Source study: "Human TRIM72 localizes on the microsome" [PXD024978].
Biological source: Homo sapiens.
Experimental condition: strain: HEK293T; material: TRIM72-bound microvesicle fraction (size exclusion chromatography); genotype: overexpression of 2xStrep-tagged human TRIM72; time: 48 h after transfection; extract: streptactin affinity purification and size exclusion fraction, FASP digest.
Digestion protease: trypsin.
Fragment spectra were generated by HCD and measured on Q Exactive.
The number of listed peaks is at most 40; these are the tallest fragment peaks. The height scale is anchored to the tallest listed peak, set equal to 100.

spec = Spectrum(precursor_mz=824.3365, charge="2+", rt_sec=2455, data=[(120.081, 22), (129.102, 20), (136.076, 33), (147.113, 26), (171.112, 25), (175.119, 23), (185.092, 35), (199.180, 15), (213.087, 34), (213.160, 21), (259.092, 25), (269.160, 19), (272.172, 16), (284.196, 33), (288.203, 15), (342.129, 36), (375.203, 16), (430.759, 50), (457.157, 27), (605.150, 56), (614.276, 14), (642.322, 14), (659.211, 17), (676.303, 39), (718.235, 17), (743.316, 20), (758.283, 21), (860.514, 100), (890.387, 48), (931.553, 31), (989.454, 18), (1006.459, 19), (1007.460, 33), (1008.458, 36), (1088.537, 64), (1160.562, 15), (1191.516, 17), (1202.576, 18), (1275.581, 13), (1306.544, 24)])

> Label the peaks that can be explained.
y2 at 269.160; y5 at 614.276; y6 at 743.316; y7 at 890.387; y8 at 989.454; y10 at 1191.516; y11 at 1306.544; b2 at 213.087; b3 at 342.129; b4 at 457.157; b6 at 659.211; b7 at 758.283; a2 at 185.092; imm F at 120.081

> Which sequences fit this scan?
DPEDSDVFEEDTHL
Chance of being right: 99%

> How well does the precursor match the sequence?
Calculation gives m/z 824.3365, hence an error of 0.0 ppm.

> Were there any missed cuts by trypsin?
Count: 0.

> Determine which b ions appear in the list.
b2, b3, b4, b6 and b7.

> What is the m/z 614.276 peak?
m/z 614.276 = y5; the last 5 residues (EDTHL), charge 1+.